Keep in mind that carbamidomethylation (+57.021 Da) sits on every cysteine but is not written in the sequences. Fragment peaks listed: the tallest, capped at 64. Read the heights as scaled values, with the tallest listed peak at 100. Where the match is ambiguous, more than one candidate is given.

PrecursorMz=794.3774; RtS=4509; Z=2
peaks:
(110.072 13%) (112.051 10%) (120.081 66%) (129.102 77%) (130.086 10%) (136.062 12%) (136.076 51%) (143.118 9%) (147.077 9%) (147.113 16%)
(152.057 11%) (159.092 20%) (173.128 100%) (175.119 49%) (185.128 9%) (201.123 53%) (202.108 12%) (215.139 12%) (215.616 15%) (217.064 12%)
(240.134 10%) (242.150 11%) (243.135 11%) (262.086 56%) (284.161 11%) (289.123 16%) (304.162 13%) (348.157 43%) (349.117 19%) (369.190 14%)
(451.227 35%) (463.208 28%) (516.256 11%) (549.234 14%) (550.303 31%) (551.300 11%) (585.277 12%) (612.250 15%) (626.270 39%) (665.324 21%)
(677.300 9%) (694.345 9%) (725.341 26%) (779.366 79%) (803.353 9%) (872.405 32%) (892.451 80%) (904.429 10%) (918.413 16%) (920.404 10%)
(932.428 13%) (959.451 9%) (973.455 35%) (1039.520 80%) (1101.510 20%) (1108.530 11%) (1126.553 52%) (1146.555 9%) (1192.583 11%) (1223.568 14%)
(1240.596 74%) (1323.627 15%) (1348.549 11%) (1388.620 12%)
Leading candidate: SIM(ox)NSFINDVFER
Match probability: 99%
Monoisotopic mass: 1586.7399 Da | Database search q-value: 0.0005 | Organism: Ectocarpus siliculosus | Cleavage: one end was not made by the enzyme
Peak labels: 173.128 [a2] | 892.451 [y7] | 1039.520 [y8] | 779.366 [y6] | 1240.596 [y10] | 120.081 [imm F] | 262.086 [internal M(ox)N] | 201.123 [b2] | 1126.553 [y9] | 175.119 [y1] | 348.157 [b3] | 451.227 [y3] | 550.303 [y4] | 665.324 [y5] | 349.117 [internal M(ox)NS] | 1323.627 [y11-CH4SO] | 549.234 [b5] | 1223.568 [y10-NH3] | 304.162 [y2] | 284.161 [b3-CH4SO]

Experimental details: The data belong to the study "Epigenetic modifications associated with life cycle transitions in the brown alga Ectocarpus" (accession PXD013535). The sample was prepared from Ectocarpus siliculosus. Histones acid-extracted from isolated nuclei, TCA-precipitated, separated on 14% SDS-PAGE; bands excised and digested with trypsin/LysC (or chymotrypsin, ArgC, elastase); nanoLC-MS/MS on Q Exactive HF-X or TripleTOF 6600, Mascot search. Recorded for this sample: strain: Ec32; material: histones from isolated nuclei; extract: acid-extracted histones, SDS-PAGE gel band, protease digest. Proteolysis: trypsin. Acquisition details: instrument Q Exactive HF-X, fragmentation HCD.